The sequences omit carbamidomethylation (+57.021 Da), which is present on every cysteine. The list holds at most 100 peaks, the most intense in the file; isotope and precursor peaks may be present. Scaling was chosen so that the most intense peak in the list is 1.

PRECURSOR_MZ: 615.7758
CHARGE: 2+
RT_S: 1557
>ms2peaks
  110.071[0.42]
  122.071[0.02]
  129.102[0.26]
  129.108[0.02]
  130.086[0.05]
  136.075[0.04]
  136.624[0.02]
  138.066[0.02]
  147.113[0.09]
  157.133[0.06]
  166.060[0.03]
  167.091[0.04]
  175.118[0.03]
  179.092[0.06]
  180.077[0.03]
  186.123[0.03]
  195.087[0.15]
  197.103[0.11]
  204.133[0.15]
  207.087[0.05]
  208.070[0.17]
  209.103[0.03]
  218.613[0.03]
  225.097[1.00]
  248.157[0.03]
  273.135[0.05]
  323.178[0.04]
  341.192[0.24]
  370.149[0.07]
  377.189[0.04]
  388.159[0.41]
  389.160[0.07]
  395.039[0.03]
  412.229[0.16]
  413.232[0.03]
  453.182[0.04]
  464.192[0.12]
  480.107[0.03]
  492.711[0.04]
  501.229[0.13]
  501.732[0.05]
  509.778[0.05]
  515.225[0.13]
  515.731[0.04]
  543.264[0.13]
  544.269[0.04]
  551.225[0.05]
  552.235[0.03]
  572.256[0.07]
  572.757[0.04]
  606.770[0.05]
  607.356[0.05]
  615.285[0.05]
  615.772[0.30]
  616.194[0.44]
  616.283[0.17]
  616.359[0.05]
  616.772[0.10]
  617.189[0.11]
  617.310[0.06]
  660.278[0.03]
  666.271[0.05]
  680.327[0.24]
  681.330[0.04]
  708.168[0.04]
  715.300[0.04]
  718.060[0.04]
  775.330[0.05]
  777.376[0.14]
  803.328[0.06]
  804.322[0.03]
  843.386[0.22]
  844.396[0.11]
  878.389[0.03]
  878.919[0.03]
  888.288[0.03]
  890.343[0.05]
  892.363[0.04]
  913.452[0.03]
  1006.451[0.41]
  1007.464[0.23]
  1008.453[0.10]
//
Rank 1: SHYYHMAHGK
How sure: 99%
Alternative assignments: none
Modifications: none | Share of listed intensity explained: 62% | Bond coverage: 9 of 9 | Protein: Dihydrolipoyl dehydrogenase, mitochondrial (DLD, P09622) | Residues: 95-104 | Species: Homo sapiens | Neutral mass: 1229.537 Da
Ions assigned: 147.11 is y1 +K | 204.13 is y2 +G | 341.19 is y3 +H | 412.23 is y4 +A | 543.26 is y5 +M | 680.33 is y6 +H | 843.39 is y7 +Y | 1006.45 is y8 +Y | 572.26 is y9²⁺ +H | 225.10 is b2 +SH | 388.16 is b3 +Y | 551.23 is b4 +Y | 129.10 is y1-H2O | 130.09 is y1-NH3 | 186.12 is y2-H2O | 323.18 is y3-H2O | 207.09 is b2-H2O | 370.15 is b3-H2O | 197.10 is a2 | 606.77 is precursor-H2O²⁺ | 615.77 is precursor²⁺ | 167.09 is int. HG-CO | 195.09 is int. HG | 209.10 is int. AH | 464.19 is int. HYY | 110.07 is imm. H | 136.08 is imm. Y | 389.16 is b3 isotope | 413.23 is y4 isotope | 544.27 is y5 isotope | 572.76 is y9²⁺ isotope | 681.33 is y6 isotope | 844.40 is y7 isotope

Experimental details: The sample comes from Homo sapiens. Fragmentation | HCD.